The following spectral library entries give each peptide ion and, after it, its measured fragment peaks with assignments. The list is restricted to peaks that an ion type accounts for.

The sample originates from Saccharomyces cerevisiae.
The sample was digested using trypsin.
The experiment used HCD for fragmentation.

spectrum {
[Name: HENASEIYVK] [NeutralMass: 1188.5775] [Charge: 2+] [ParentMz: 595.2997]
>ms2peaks
(110.072,50%) "H immonium",
(129.103,100%) "y1-H2O",
(130.087,10%) "y1-NH3",
(136.076,10%) "Y immonium",
(147.113,17%) "y1",
(267.112,3%) "b2",
(353.158,16%) "a3",
(668.268,7%) "b6",
(781.351,6%) "b7",
(944.413,3%) "b8",
(945.420,3%) "b8 M+1"
}
P(correct): 0.99

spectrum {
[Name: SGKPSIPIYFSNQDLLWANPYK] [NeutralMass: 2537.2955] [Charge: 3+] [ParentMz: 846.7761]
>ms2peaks
(120.081,91%) "F immonium",
(129.103,71%) "y1-H2O",
(136.076,100%) "Y immonium",
(147.114,14%) "y1",
(159.092,16%) "W immonium",
(183.150,26%) "IP-CO internal",
(185.095,16%) "PS internal",
(201.125,21%) "SI internal",
(211.145,18%) "IP internal",
(244.094,13%) "QD internal",
(283.146,32%) "YF-CO internal",
(310.178,14%) "y2",
(311.141,12%) "YF internal",
(334.195,21%) "b7++",
(374.211,14%) "PIY internal",
(407.229,76%) "y3",
(521.276,51%) "y4",
(552.315,21%) "b6-H2O",
(570.329,84%) "b6",
(592.315,55%) "y5",
(778.390,68%) "y6",
(780.471,55%) "b8",
(891.478,40%) "y7",
(943.536,41%) "b9",
(1004.550,17%) "y8",
(1119.592,32%) "y9"
}
P(correct): 0.99

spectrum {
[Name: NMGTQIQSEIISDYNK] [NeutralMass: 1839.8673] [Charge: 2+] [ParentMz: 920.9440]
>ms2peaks
(101.072,22%) "Q immonium",
(129.103,28%) "y1-H2O",
(136.076,20%) "Y immonium",
(147.114,15%) "y1",
(212.105,10%) "TQ-H2O internal",
(218.098,45%) "a2",
(230.114,15%) "TQ internal",
(246.092,78%) "b2",
(261.156,34%) "y2",
(269.127,20%) "GTQ-H2O internal",
(287.138,15%) "GTQ internal",
(303.115,15%) "b3",
(386.154,19%) "b4-H2O",
(400.224,11%) "GTQI internal",
(404.159,20%) "b4",
(424.221,35%) "y3",
(514.214,11%) "b5-H2O",
(515.194,15%) "b5-NH3",
(532.221,26%) "b5",
(539.249,31%) "y4",
(626.282,100%) "y5",
(627.299,26%) "b6-H2O",
(628.276,14%) "b6-NH3",
(645.307,19%) "b6",
(739.367,46%) "y6",
(852.454,31%) "y7",
(981.498,19%) "y8",
(1068.521,98%) "y9",
(1178.578,21%) "y10-H2O",
(1179.560,47%) "y10-NH3",
(1196.583,97%) "y10",
(1197.601,15%) "b11-H2O",
(1291.657,15%) "y11-H2O",
(1309.657,70%) "y11",
(1437.742,12%) "y12",
(1595.808,20%) "y14"
}
P(correct): 0.99